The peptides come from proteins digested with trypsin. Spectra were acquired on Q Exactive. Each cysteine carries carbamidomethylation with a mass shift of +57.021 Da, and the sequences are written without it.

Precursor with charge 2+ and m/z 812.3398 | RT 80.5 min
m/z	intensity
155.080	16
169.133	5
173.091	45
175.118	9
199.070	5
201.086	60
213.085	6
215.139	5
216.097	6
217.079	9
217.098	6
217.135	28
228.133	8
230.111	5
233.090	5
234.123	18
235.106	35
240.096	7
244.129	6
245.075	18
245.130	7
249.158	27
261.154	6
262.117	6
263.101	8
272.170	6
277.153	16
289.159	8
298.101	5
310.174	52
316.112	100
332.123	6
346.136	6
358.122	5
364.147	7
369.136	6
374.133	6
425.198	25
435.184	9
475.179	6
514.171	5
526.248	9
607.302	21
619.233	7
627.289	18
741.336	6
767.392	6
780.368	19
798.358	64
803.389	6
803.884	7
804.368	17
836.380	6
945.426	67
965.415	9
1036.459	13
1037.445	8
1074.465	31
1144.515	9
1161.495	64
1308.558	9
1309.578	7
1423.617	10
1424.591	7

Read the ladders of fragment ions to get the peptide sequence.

Converting the precursor at m/z 812.3398 (2+) to neutral mass gives 1622.665 Da.

y ladder from the C-terminus, baseline water + proton = 19.018:
y2 310.174: +291.156 = perhaps K + Y (order unknown)
y3 425.198: +115.024 = D
y4 526.248: +101.050 = T
y5 627.289: +101.041 = T
y6 741.336: +114.047 = N
y7 798.358: +57.022 = G
y8 945.426: +147.068 = F
y9 1074.465: +129.039 = E
y10 1161.495: +87.030 = S
y11 1308.558: +147.063 = F
From the final y ion to the whole peptide (MH+): 315.11 = perhaps E + W (order unknown)

b ions, from the N-terminus, starting at a proton (1.007):
b2 201.086: +200.079 = perhaps A + E (order unknown)
b3 316.112: +115.026 = D

Combined: {200.079}DFSEFGNTTD{291.156}. These steps give only the mass of each gap.

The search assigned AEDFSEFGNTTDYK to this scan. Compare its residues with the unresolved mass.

The gap of 200.079 is AE, calculated 200.080.
The gap of 291.156 is YK, calculated 291.158.
Whole peptide: calculated 1622.674 Da, measured 1622.665.

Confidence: very likely, 90%
Ion assignments: 310.174 is y(2); 425.198 is y(3); 526.248 is y(4); 627.289 is y(5); 741.336 is y(6); 798.358 is y(7); 945.426 is y(8); 1074.465 is y(9); 1161.495 is y(10); 1308.558 is y(11); 201.086 is b(2); 316.112 is b(3); 298.101 is b(3)-H2O; 173.091 is a(2); 199.070 is internal SE-H2O; 216.097 is internal NT; 217.079 is internal SE; 235.106 is internal FS; 245.075 is internal ED; 263.101 is internal DF; 346.136 is internal FSE-H2O; 364.147 is internal FSE